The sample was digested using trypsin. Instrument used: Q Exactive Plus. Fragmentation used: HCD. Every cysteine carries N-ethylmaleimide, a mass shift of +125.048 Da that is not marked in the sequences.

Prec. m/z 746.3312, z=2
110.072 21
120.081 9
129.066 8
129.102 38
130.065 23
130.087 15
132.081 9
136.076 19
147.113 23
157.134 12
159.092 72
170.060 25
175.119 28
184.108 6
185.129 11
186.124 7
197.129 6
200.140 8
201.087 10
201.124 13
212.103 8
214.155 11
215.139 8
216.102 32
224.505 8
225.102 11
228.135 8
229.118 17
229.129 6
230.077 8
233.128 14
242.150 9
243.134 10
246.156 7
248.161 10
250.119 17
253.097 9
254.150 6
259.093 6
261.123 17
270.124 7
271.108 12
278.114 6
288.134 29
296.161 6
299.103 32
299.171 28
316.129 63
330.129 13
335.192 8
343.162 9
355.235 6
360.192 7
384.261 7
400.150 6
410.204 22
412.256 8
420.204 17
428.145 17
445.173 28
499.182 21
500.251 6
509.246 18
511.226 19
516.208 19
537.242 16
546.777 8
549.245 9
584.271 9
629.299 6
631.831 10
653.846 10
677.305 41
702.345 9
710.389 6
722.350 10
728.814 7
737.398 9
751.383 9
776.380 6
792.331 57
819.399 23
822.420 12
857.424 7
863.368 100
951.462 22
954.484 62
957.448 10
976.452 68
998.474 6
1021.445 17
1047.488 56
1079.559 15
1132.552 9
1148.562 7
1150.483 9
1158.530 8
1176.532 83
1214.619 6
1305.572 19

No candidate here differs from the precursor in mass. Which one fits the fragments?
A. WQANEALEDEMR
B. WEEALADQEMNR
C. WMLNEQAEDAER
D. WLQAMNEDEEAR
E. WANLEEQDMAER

B: WEEALADQEMNR.

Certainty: 0.99
Ions assigned:
- y(7), 863.368
- y(10), 1176.532
- immonium W, 159.092
- y(8), 976.452
- b(2), 316.129
- y(6), 792.331
- y(9), 1047.488
- y(5), 677.305
- a(2), 288.134
- y(1), 175.119
- b(3), 445.173
- y(11), 1305.572
- b(4), 516.208
- y(3), 420.204
- int EEA, 330.129
- int AL-CO, 157.134
- int AL, 185.129
- int EA, 201.087
- y(4), 549.245
- y(10)-H2O, 1158.530
- b(5), 629.299
- int EE, 259.093